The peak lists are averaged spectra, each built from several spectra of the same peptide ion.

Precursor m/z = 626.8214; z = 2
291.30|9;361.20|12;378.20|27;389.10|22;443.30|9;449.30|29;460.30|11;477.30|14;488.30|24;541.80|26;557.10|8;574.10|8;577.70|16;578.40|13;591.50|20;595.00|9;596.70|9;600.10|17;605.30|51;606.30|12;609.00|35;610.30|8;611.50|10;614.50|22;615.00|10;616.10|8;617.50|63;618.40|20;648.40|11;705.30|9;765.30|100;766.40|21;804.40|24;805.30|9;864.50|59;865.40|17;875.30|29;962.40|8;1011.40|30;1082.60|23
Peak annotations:
291.30: y3
378.20: y4
449.30: y5
605.30: y7
765.30: y8
864.50: y9
1011.40: y10
1082.60: y11
541.80: y11++
389.10: b4
488.30: b5
648.40: b6
705.30: b7
804.40: b8
875.30: b9
962.40: b10
460.30: a5
361.20: a4 or y4-NH3
617.50: precursor-H2O++
606.30: y7 M+1
766.40: y8 M+1
805.30: b8 M+1
865.40: y9 M+1
Best candidate: VAAFVC[+57.0215]GVASSGK - confident
Theoretical neutral mass: 1251.6282 Da
Matched intensity: 73%
Bond coverage: 9 of 12
Protein match: GPN-loop GTPase 3 (fet5, O14443)
Residues: 4-16
Organism: Schizosaccharomyces pombe
Order not fixed by the main ion series: V1-A2, S11-K13

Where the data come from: In terms of species, the sample is from Schizosaccharomyces pombe. MS2 fragmentation method: CID. Fragment m/z values are accurate only to about 0.5.